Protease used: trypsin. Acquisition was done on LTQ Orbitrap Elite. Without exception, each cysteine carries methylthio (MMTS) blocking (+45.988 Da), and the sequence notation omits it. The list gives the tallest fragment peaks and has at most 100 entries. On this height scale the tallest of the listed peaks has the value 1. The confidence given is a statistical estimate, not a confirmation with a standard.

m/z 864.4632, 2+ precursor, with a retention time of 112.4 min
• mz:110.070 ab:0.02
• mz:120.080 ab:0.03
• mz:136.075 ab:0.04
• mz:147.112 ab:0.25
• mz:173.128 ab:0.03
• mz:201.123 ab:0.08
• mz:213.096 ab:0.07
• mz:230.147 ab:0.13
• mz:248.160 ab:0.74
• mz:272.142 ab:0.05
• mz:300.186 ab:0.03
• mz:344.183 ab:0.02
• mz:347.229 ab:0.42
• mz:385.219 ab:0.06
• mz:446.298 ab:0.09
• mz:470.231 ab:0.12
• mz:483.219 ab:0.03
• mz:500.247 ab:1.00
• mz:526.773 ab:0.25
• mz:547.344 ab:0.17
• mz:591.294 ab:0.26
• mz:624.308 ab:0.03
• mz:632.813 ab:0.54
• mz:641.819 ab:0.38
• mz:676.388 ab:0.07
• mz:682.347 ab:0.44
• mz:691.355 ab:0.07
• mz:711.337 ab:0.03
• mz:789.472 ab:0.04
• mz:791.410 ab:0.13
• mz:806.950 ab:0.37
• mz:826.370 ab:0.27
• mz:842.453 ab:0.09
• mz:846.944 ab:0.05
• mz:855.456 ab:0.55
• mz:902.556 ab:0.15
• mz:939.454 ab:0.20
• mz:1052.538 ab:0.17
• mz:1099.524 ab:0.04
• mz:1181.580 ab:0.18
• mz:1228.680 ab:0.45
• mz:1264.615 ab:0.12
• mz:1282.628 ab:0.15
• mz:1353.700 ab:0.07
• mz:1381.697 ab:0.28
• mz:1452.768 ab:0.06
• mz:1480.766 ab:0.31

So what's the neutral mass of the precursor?
1726.912 Da, from (m/z − 1.00728) × 2.

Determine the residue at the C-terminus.
K (lysine).

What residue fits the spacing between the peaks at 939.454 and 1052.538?
Peak-to-peak difference 113.084; matches leucine or isoleucine (L/I), residue mass 113.084.

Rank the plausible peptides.
  DRLDPNDLLQ(+0.98)TVVTK: 99%

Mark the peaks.
- 147.112: y1
- 173.128: TV-CO internal
- 201.123: TV internal
- 230.147: y2-H2O
- 248.160: y2
- 344.183: LQ(+0.98)T internal
- 347.229: y3
- 385.219: b3
- 446.298: y4
- 470.231: b8++
- 483.219: b4-NH3
- 500.247: b4
- 526.773: b9++
- 547.344: y5
- 591.294: b10++
- 632.813: b11-H2O++
- 641.819: b11++
- 676.388: y6
- 682.347: b12-H2O++
- 691.355: b12++
- 711.337: b6
- 789.472: y7
- 791.410: b14++
- 806.950: y14++
- 826.370: b7
- 855.456: precursor-H2O++
- 902.556: y8
- 939.454: b8
- 1052.538: b9
- 1181.580: b10
- 1228.680: y11
- 1264.615: b11-H2O
- 1282.628: b11
- 1353.700: a12
- 1381.697: b12
- 1452.768: a13
- 1480.766: b13